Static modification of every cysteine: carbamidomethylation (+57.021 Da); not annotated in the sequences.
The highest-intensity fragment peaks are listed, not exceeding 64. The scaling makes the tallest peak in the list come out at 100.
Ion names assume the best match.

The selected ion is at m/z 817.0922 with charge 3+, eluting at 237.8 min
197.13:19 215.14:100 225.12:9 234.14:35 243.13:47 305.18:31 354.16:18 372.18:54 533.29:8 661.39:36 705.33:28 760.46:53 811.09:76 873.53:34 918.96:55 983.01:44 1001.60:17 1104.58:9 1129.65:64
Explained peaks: 234.14 is y2+, 305.18 is y3+, 533.29 is y5+, 661.39 is y6+, 760.46 is y7+, 873.53 is y8+, 1001.60 is y9+, 1129.65 is y11+, 918.96 is y17++, 983.01 is y18++, 243.13 is b2+, 372.18 is b3+, 225.12 is b2-H2O+, 354.16 is b3-H2O+, 215.14 is a2+, 811.09 is precursor-H2O+++
Peptide candidates: {"EIELKDAFENMGAQLVKEVASK": "very high"}
Chemical formula: C107H177N27O36S; Matched intensity: 92%; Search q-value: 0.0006; Taxon: Pseudomonas putida; Precursor neutral mass: 2448.255 Da; Order taken from the database: E1-I2, D6-M11, G12-A13, E18-V19, S21-K22

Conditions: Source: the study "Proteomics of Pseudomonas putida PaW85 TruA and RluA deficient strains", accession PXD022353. Derived from Pseudomonas putida KT2440. Experimental condition: strain: PaW85 (KT2440 isogenic); material: whole cells; genotype: rluA deletion; medium: M9 glucose + casamino acids; time: mid-log phase. Proteins were proteolysed with trypsin. MS instrument: LTQ Orbitrap XL.